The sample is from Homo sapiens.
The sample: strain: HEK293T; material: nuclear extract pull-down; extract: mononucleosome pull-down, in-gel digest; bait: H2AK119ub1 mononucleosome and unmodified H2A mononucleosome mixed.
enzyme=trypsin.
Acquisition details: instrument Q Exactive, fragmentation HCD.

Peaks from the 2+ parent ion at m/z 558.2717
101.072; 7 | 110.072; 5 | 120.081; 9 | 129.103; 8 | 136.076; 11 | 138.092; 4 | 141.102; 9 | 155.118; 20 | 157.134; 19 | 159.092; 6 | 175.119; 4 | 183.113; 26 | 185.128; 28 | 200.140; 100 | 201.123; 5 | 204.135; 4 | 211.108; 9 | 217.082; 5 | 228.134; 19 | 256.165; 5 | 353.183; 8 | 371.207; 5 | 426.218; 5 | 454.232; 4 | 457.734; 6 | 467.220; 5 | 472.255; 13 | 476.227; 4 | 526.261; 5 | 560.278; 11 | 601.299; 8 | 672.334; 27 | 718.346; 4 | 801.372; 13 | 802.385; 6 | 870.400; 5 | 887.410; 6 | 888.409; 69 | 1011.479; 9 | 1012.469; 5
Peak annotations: 200.140 = a2, 888.409 = y7, 185.128 = y1, 672.334 = y5, 183.113 = internal-LS-H2O, 228.134 = b2, 801.372 = y6, 472.255 = y3, 211.108 = b2-NH3, 601.299 = y4, 159.092 = Imm-W, 201.123 = internal-LS, 217.082 = internal-SE, 870.400 = y7-H2O, 371.207 = y2
Top hit: NLSEAETWR[Label:13C(6)15N(4)], almost certain
Elemental formula: C41[13C]6H72N10[15N]4O17
Mass error: +0.5 ppm
Bonds covered: 7 of 8
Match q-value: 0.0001
From protein: TATA box-binding protein-associated factor RNA polymerase I subunit A (TAF1A, Q15573)
Location: 156-164
Species: Homo sapiens